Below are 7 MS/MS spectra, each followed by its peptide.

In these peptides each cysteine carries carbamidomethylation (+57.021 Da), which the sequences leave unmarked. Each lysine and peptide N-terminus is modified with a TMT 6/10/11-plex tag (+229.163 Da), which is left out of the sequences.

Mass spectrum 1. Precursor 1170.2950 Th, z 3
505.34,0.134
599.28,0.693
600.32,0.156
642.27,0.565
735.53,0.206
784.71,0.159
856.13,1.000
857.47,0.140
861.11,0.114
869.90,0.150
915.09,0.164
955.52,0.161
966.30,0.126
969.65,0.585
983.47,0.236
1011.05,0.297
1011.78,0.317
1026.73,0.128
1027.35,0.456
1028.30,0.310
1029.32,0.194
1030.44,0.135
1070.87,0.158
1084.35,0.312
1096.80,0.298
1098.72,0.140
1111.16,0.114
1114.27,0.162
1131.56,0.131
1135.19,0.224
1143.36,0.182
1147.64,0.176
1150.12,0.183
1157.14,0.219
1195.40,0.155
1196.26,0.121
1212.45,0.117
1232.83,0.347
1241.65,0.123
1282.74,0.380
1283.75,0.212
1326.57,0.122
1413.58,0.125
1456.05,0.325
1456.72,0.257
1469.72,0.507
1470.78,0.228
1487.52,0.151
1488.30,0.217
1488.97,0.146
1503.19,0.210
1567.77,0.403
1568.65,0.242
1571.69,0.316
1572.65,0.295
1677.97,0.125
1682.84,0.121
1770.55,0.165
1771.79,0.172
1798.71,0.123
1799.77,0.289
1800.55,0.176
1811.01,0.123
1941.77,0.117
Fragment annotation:
* 599.28 = b3
* 969.65 = y17++
* 642.27 = y3
* 1469.72 = y11
* 1027.35 = y18++
* 1282.74 = b9
* 1456.05 = y26++
* 1011.78 = b18-H2O++
* 1571.69 = b12
* 1084.35 = y7
* 1572.65 = b12 M+1
* 1456.72 = b11
* 983.47 = b7
* 1470.78 = y11 M+1
* 1283.75 = b9 M+1
* 1503.19 = b27++
* 735.53 = y11++
* 1114.27 = y20++
* 955.52 = y6
* 1070.87 = y19++
* 600.32 = b3 M+1
* 869.90 = y14++
* 505.34 = y2
* 1212.45 = y8
* 861.11 = y14-H2O++
Sequences that fit:
1. QLQPASELWSSDGAAGLVGSLQEVTIHEK - high

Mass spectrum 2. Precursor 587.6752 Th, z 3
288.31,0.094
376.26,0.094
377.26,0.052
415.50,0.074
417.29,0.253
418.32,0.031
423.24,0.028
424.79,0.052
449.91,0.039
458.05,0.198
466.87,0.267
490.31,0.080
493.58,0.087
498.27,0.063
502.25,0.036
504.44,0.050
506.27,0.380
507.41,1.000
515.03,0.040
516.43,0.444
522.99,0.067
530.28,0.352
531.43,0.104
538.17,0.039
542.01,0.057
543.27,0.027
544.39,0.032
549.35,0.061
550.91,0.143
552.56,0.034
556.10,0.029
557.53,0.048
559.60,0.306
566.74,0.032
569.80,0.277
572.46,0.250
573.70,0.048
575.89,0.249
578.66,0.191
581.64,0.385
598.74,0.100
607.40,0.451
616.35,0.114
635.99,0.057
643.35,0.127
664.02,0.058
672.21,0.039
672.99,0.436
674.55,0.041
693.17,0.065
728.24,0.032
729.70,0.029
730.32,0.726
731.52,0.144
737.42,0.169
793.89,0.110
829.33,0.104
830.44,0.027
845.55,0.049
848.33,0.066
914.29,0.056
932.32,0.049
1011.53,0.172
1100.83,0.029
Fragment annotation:
* 507.41 = b8-H2O++
* 730.32 = y6
* 607.40 = b10-H2O++
* 516.43 = b8++
* 672.99 = b11++
* 581.64 = precursor-H2O+++
* 530.28 = y4
* 559.60 = b9++
* 466.87 = b7++
* 417.29 = y3
* 737.42 = b12++
* 550.91 = b9-H2O++
* 643.35 = y5
* 616.35 = b10++
* 793.89 = b13++
* 531.43 = y4 M+1
* 829.33 = y7
* 288.31 = y2
* 490.31 = b2
* 415.50 = y7++
* 932.32 = b7
* 845.55 = b6
* 674.55 = b4
* 544.39 = y10++
* 418.32 = y3 M+1
* 830.44 = y7 M+1
Sequences that fit:
1. IFPSGNSVSILELR - high

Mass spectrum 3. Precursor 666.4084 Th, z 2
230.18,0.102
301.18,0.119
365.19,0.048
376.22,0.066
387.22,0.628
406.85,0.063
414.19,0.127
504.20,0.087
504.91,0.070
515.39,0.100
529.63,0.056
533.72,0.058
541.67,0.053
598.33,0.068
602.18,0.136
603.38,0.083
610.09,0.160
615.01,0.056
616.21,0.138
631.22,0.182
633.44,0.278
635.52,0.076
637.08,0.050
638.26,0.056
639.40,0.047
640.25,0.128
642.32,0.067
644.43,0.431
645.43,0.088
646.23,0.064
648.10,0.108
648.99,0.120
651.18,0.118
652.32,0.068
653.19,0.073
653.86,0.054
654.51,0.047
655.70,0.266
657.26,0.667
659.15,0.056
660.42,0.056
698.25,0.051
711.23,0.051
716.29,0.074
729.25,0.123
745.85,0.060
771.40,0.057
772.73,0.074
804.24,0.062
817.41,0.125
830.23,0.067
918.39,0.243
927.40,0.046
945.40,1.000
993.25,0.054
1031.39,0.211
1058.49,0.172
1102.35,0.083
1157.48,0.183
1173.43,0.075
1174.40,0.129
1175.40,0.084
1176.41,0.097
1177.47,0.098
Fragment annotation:
* 945.40 = b7
* 657.26 = precursor-H2O++
* 387.22 = y3
* 918.39 = y8
* 1031.39 = y9
* 1157.48 = b9
* 1058.49 = b8
* 616.21 = b4
* 414.19 = b2
* 817.41 = y7
* 729.25 = b5
* 301.18 = b1
* 515.39 = b3
* 716.29 = y6
* 598.33 = b4-H2O
* 830.23 = b6
* 711.23 = b5-H2O
* 698.25 = y6-H2O
* 927.40 = b7-H2O
Sequences that fit:
1. ALTTITDLVR - high

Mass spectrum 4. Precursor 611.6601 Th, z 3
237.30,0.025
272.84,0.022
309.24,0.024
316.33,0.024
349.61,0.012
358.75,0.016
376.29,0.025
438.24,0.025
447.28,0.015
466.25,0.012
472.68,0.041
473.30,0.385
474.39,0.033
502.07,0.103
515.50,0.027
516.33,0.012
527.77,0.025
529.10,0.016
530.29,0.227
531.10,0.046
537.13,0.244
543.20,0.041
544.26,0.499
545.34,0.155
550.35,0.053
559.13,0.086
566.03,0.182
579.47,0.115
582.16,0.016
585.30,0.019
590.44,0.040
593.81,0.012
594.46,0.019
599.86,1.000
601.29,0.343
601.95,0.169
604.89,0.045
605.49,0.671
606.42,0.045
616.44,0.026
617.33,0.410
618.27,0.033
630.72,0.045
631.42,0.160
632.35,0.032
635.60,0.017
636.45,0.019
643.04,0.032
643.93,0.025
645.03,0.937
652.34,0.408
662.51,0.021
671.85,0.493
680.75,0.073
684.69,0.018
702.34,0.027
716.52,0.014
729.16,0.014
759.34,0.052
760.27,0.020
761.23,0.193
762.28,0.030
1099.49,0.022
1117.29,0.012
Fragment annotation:
* 599.86 = b10-H2O++
* 605.49 = precursor-H2O+++
* 671.85 = b12-H2O++
* 617.33 = y4
* 652.34 = b11++
* 473.30 = y2
* 537.13 = y9++
* 530.29 = y3
* 761.23 = b5
* 559.13 = b9++
* 680.75 = b12++
* 550.35 = b9-H2O++
* 531.10 = y3 M+1
* 474.39 = y2 M+1
* 618.27 = y4 M+1
* 762.28 = b5 M+1
* 527.77 = y9-H2O++
* 376.29 = y1
* 237.30 = y2++
* 309.24 = y4++
* 1099.49 = b9-H2O
Sequences that fit:
1. DSTEVPDGSVSGPK - high

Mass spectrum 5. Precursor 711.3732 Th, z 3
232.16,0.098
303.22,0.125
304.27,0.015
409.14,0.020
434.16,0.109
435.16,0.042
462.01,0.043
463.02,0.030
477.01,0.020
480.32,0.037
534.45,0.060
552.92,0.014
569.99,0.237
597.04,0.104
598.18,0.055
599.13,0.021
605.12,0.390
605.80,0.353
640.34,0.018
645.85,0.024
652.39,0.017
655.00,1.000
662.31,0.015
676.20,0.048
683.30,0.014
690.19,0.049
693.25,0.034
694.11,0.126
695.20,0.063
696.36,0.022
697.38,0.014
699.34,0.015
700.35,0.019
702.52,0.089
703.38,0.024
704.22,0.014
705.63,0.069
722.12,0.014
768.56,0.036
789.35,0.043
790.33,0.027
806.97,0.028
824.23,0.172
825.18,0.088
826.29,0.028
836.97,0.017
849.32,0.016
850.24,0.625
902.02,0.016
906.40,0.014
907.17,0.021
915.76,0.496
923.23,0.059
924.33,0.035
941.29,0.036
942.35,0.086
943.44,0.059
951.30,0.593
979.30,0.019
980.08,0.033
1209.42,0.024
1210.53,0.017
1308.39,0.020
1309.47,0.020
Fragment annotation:
* 655.00 = b10++
* 850.24 = b13++
* 951.30 = b15++
* 915.76 = b14++
* 605.12 = b9++
* 569.99 = b8++
* 824.23 = y7
* 694.11 = y6-NH3
* 303.22 = y3
* 434.16 = y4
* 597.04 = y5
* 232.16 = y2
* 702.52 = b11-H2O++
* 825.18 = y7 M+1
* 942.35 = b15-H2O++ or b15-NH3++
* 695.20 = y6-NH3 M+1
* 923.23 = y8
* 676.20 = b4
* 789.35 = b5
* 462.01 = y8++
* 435.16 = y4 M+1
* 768.56 = b12++
* 924.33 = y8 M+1
* 693.25 = y6-H2O
* 790.33 = b5 M+1
* 645.85 = b10-H2O++
* 1209.42 = b9
* 1210.53 = b9 M+1
Sequences that fit:
1. LDAFIYDAAVLNYMAGR - fairly high

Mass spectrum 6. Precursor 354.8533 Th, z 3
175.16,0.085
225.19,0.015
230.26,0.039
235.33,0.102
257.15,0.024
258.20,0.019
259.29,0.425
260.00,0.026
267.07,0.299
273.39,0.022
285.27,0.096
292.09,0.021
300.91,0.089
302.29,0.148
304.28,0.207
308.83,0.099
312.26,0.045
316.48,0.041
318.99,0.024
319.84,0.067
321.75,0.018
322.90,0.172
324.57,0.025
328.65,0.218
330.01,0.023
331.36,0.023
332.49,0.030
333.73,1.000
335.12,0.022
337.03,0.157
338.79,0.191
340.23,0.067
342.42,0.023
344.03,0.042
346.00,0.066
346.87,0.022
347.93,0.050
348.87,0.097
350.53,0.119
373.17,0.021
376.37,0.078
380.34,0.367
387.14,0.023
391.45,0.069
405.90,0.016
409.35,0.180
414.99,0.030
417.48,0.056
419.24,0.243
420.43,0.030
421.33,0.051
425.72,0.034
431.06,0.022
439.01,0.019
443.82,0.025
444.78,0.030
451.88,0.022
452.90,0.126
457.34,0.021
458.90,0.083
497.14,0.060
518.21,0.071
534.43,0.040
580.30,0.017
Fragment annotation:
* 259.29 = y4++
* 380.34 = b5++
* 419.24 = y3
* 304.28 = y2
* 322.90 = b4++
* 175.16 = y1
* 518.21 = y4
Sequences that fit:
1. SMPVDER - fairly high

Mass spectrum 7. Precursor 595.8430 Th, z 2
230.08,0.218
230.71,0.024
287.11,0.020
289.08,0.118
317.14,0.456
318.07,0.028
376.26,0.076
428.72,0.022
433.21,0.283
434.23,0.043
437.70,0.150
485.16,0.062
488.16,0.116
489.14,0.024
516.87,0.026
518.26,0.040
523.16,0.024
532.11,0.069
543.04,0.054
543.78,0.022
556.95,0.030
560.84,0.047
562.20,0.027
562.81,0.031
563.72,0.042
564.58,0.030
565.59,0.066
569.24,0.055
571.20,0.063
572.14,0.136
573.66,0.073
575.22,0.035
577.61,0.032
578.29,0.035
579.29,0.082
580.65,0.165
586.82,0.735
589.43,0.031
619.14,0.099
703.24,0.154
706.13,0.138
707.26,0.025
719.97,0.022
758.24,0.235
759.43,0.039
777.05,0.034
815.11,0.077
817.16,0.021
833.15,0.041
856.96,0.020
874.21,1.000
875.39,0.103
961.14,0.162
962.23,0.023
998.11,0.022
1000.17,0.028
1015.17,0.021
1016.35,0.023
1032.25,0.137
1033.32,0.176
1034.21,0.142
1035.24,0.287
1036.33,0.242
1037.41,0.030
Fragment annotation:
* 874.21 = y7
* 586.82 = precursor-H2O++
* 317.14 = b1
* 433.21 = y2
* 758.24 = b6
* 437.70 = y7++
* 706.13 = y5
* 572.14 = b4
* 289.08 = a1
* 875.39 = y7 M+1
* 619.14 = y4
* 815.11 = b7
* 376.26 = y1
* 485.16 = b3
* 434.23 = y2 M+1
* 759.43 = b6 M+1
* 562.20 = y3
* 707.26 = y5 M+1
Sequences that fit:
1. SPASGEGK - high

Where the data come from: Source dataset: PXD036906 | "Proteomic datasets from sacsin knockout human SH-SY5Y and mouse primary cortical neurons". Taxon: Mus musculus. The enzyme used for digestion was trypsin. Precursor fragmentation: CID. Fragment tolerance: 0.5 m/z.